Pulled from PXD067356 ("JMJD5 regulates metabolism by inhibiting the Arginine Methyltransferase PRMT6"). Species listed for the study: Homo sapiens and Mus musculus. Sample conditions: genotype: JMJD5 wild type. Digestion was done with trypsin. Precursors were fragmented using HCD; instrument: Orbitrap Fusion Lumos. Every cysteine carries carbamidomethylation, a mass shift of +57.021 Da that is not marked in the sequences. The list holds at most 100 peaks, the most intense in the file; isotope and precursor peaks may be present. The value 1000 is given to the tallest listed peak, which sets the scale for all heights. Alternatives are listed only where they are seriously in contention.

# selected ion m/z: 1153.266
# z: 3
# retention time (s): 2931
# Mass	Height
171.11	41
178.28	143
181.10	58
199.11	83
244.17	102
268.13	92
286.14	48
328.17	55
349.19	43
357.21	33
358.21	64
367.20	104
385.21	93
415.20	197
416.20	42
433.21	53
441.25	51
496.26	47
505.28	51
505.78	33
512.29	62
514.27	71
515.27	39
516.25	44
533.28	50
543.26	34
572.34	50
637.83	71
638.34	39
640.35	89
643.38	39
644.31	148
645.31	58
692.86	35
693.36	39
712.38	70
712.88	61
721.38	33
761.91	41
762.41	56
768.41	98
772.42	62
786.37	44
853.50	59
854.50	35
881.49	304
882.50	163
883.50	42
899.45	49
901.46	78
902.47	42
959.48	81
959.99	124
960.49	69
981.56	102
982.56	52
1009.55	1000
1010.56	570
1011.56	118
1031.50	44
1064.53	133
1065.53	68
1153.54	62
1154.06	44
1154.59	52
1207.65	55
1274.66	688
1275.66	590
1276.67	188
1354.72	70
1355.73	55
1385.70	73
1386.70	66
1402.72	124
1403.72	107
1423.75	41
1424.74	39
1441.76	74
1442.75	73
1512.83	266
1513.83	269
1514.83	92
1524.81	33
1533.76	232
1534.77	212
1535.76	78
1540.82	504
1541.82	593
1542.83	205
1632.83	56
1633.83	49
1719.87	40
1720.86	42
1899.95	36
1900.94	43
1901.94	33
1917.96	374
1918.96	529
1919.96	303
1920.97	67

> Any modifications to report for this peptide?
The answer is no.

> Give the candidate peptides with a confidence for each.
NRQIQQIQPTFSVPTSVMQPIYEEATLNPK
Assignment confidence: 0.99

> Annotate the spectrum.
ion	m/z
int. PT-CO	171.11
int. PT-H2O	181.10
int. PT	199.11
y2	244.17
int. PTS-H2O	268.13
int. PTS	286.14
y3	358.21
int. SVPT	385.21
int. PTFS	433.21
b7++	441.25
b8++	505.28
b8++ M+1	505.78
b4	512.29
int. PTSVM	516.25
y5	572.34
y11++	637.83
y11++ M+1	638.34
b5	640.35
y6	643.38
int. PTSVMQ	644.31
int. PTSVMQ M+1	645.31
y12-H2O++	692.86
y12-H2O++ M+1	693.36
b12-H2O++	712.38
b12-H2O++ M+1	712.88
b12++	721.38
b13-H2O++	761.91
b13-H2O++ M+1	762.41
b6	768.41
y7	772.42
a7	853.50
a7 M+1	854.50
b7	881.49
b7 M+1	882.50
b7 M+2	883.50
y8	901.46
y8 M+1	902.47
y17++	959.48
y17++ M+1	959.99
y17++ M+2	960.49
a8	981.56
a8 M+1	982.56
b8	1009.55
b8 M+1	1010.56
b8 M+2	1011.56
y9	1064.53
y9 M+1	1065.53
b10	1207.65
y11	1274.66
y11 M+1	1275.66
y11 M+2	1276.67
b11	1354.72
b11 M+1	1355.73
y12-NH3	1385.70
y12-NH3 M+1	1386.70
y12	1402.72
y12 M+1	1403.72
b12-H2O	1423.75
b12-H2O M+1	1424.74
b12	1441.76
b12 M+1	1442.75
a13	1512.83
a13 M+1	1513.83
a13 M+2	1514.83
y13	1533.76
y13 M+1	1534.77
y13 M+2	1535.76
b13	1540.82
b13 M+1	1541.82
b13 M+2	1542.83
y14	1632.83
y14 M+1	1633.83
y15	1719.87
y15 M+1	1720.86
y17-H2O	1899.95
y17	1917.96
y17 M+1	1918.96
y17 M+2	1919.96
y17 M+3	1920.97

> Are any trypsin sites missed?
1 missed, following R2.